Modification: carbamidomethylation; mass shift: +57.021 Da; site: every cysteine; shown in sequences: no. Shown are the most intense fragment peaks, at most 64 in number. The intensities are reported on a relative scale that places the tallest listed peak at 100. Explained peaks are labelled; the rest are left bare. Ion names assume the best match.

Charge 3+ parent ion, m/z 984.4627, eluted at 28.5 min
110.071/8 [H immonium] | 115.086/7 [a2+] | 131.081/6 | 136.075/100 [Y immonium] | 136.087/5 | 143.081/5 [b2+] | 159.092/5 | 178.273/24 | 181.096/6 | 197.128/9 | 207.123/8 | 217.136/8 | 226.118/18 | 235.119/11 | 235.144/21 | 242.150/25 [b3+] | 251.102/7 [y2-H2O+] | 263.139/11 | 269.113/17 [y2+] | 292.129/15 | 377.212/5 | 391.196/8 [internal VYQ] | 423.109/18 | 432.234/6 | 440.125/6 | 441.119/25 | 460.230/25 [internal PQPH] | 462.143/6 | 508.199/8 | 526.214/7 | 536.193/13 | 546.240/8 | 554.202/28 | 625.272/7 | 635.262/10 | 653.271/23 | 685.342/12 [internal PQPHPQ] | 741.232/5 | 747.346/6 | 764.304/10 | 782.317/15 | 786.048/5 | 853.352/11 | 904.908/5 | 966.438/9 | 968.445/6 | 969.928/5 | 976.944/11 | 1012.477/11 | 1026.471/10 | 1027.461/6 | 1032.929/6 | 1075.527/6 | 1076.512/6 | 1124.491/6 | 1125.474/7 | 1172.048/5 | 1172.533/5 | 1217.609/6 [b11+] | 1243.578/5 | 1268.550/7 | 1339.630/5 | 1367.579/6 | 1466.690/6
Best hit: AAVYQPQPHPQPPPYGHCVTDSGVVYS
Chance of being right: 60%
Next best: anything else, 40%

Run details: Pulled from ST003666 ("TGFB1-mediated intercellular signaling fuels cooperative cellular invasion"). Sample from Homo sapiens. Recorded for this sample: material: conditioned medium; strain: leader subpopulation. The proteins underwent trypsin digestion. Measured on Thermo Orbitrap Fusion Lumos Tribrid (HCD).